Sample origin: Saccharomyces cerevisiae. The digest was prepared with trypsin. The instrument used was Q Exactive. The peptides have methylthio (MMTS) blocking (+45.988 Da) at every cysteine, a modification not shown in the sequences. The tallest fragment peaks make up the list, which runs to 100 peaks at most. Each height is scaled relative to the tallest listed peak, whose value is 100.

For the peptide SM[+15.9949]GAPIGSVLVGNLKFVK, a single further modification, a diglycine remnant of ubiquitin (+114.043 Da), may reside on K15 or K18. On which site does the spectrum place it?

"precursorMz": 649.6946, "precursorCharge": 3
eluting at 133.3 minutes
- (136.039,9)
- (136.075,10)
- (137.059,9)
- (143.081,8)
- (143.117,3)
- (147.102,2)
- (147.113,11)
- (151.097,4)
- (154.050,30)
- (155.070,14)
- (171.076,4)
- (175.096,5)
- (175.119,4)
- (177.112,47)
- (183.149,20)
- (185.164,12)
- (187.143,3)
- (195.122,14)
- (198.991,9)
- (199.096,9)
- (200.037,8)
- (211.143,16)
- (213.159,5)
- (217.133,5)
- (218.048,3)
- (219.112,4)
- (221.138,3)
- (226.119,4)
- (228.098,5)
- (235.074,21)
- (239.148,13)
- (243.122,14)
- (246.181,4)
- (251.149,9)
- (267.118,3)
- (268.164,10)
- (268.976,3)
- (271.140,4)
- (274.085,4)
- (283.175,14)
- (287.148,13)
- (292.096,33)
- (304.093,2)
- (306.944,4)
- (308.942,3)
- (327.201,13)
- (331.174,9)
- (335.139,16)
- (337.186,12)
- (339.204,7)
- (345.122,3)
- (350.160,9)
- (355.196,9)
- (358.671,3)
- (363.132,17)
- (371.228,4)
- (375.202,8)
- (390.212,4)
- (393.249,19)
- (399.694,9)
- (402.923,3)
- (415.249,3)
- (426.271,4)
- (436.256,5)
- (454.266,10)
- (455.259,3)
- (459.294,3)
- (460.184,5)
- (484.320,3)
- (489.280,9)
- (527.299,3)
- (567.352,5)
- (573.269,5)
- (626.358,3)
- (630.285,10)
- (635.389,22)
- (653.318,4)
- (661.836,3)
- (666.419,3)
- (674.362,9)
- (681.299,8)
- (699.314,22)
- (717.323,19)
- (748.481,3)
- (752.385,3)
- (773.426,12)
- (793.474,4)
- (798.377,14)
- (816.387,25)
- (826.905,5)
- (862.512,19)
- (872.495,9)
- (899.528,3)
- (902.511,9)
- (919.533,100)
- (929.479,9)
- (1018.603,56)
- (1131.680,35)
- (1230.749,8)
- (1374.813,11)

Putting the modification on K15 matches y1+ at 147.113, y2+ at 246.181 and y3+ at 393.249; putting it on K18 does not. The site is K15, that is, SM[+15.9949]GAPIGSVLVGNLK[+114.0429]FVK.

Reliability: 90%
Assignments:
- y1+ +K, 147.113
- y2+ +V, 246.181
- y3+ +F, 393.249
- y4+ +K[+114.0429], 635.389
- y6+ +NL, 862.512
- y7+ +G, 919.533
- y8+ +V, 1018.603
- y9+ +L, 1131.680
- y10+ +V, 1230.749
- y12+ +GS, 1374.813
- b2+ +SM[+15.9949], 235.074
- b3+ +G, 292.096
- b4+ +A, 363.132
- b5+ +P, 460.184
- b6+ +I, 573.269
- b7+ +G, 630.285
- b8+ +S, 717.323
- b9+ +V, 816.387
- b10+ +L, 929.479
- y7-NH3+, 902.511
- b2-CH4SO+, 171.076
- b3-CH4SO+, 228.098
- b3-H2O+, 274.085
- b4-H2O+, 345.122
- b8-H2O+, 699.314
- b9-H2O+, 798.377
- a4+, 335.139
- internal-PI-CO, 183.149
- internal-VL-CO, 185.164
- internal-PI, 211.143
- internal-VL, 213.159
- internal-GAP, 226.119
- internal-PIG, 268.164
- internal-VGN, 271.140
- internal-GAPI, 339.204
- internal-PIGS, 355.196
- internal-K[+114.0429]F, 390.212
- internal-PIGSV, 454.266
- internal-K[+114.0429]FV, 489.280
- internal-PIGSVL, 567.352